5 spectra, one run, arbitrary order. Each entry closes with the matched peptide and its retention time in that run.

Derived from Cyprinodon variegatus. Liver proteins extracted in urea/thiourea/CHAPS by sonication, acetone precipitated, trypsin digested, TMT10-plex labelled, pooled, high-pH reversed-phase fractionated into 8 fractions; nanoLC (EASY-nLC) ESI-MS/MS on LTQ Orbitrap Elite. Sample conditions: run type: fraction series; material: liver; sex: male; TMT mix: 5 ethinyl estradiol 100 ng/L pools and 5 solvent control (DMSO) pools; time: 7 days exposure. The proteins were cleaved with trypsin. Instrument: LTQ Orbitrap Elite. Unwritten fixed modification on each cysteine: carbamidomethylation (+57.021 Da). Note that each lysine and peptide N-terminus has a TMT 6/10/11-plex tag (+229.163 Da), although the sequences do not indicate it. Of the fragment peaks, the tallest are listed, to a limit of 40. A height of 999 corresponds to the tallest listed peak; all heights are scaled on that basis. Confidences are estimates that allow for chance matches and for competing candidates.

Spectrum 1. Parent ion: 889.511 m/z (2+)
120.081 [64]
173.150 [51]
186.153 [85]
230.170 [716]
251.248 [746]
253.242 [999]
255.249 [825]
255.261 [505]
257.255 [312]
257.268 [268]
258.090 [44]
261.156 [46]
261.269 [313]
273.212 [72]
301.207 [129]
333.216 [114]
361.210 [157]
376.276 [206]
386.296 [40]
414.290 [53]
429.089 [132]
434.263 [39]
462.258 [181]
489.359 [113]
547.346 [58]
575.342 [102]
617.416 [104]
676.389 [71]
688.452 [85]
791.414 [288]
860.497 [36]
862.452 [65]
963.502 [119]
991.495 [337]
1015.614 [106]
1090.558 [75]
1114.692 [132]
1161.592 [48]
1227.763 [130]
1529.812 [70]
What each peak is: 230.170 is tag ion, 991.495 is b7, 791.414 is b5, 376.276 is y1, 462.258 is b2, 361.210 is b1, 963.502 is a7, 333.216 is a1, 489.359 is y2, 617.416 is y3, 575.342 is b3, 688.452 is y4, 1090.558 is b8, 676.389 is b4, 862.452 is b6, 547.346 is a3, 1161.592 is b9, 434.263 is a2
Likeliest peptide: MTLTDAEVAQLK
Estimated probability: 99%
Recorded at 128.2 min

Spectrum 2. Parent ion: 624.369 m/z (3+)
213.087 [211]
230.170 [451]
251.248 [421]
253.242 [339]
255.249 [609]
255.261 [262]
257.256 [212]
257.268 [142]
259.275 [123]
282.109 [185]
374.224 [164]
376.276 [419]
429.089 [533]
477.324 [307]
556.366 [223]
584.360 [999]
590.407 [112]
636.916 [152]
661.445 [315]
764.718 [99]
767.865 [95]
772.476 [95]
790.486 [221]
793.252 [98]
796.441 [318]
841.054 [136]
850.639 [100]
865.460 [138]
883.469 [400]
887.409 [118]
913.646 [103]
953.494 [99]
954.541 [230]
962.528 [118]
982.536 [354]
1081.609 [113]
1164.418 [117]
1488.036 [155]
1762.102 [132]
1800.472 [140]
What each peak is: 584.360 is b4, 230.170 is tag ion, 376.276 is y1, 883.469 is b7, 982.536 is b8, 796.441 is b6, 661.445 is y4, 477.324 is y2, 954.541 is a8, 556.366 is a4, 790.486 is y5, 213.087 is internal PD, 374.224 is b2, 865.460 is b7-H2O, 1081.609 is b9, 590.407 is y3, 772.476 is y5-H2O
Likeliest peptide: SGPLPDSVVEAITK
Estimated probability: 99%
Recorded at 144.9 min

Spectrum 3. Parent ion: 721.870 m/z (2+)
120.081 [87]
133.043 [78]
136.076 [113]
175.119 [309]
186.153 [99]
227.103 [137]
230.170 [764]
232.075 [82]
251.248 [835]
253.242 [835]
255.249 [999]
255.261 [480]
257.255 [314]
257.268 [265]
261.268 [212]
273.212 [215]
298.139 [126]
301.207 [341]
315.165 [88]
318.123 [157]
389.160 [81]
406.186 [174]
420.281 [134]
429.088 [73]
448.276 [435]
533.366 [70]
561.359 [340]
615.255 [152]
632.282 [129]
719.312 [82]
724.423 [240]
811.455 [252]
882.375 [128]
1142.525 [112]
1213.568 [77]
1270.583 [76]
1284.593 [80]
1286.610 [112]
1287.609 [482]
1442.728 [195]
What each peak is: 230.170 is tag ion, 448.276 is b2, 301.207 is b1, 561.359 is b3, 175.119 is y1, 811.455 is b5, 724.423 is b4, 273.212 is a1, 1442.728 is precursor, 406.186 is y3, 318.123 is y2-NH3, 615.255 is y5-NH3, 420.281 is a2, 632.282 is y5, 882.375 is y7, 298.139 is internal PEA, 136.076 is Y immonium, 1142.525 is y9, 120.081 is F immonium, 719.312 is y6, 389.160 is y3-NH3, 133.043 is C(cam) immonium, 533.366 is a3
Likeliest peptide: AFIYSPEACR
Estimated probability: 99%
Recorded at 100.7 min

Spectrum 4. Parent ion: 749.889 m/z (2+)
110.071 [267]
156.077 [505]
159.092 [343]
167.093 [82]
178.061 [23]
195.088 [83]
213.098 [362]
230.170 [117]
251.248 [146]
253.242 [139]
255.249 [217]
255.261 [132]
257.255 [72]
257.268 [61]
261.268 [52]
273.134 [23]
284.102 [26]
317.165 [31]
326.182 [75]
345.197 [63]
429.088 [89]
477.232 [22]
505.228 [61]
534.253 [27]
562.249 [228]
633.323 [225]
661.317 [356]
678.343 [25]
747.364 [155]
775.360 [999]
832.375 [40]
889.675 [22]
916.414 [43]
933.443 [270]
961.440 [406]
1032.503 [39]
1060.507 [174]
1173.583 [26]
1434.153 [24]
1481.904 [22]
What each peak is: 775.360 is b5, 156.077 is y1, 961.440 is b6, 213.098 is y2, 661.317 is b4, 159.092 is W immonium, 933.443 is a6, 110.071 is H immonium, 562.249 is b3, 633.323 is a4, 1060.507 is b7, 747.364 is a5, 230.170 is tag ion, 195.088 is y2-H2O, 326.182 is y3, 345.197 is b1, 505.228 is b2, 534.253 is a3, 1173.583 is b8, 477.232 is a2
Likeliest peptide: DCGVNWVILGH
Estimated probability: 99%
Recorded at 138.5 min

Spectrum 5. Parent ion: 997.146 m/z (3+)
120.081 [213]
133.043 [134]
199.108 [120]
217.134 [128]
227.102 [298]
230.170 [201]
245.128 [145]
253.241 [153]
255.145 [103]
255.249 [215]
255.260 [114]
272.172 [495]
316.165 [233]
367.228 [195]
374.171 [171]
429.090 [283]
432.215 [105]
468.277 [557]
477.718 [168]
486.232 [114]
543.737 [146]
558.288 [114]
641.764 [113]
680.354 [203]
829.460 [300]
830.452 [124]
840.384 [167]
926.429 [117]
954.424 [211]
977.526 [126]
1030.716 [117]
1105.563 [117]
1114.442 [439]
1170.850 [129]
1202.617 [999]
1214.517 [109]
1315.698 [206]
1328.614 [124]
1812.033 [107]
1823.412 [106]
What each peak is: 1202.617 is y10, 468.277 is b2, 272.172 is y2, 829.460 is y7, 227.102 is internal PE, 316.165 is internal PFA, 120.081 is F immonium, 954.424 is b6, 1315.698 is y11, 680.354 is b4, 230.170 is tag ion, 367.228 is b1, 374.171 is internal PEF, 477.718 is b6++, 840.384 is b5, 245.128 is internal FP, 133.043 is C(cam) immonium, 217.134 is internal FP-CO, 199.108 is internal TP, 926.429 is a6, 1105.563 is y9, 558.288 is internal PFALE, 641.764 is b9-NH3++, 255.145 is y2-NH3
Likeliest peptide: HTPDCNCQGFIDLPEFPFALEPR
Estimated probability: 99%
Recorded at 170.0 min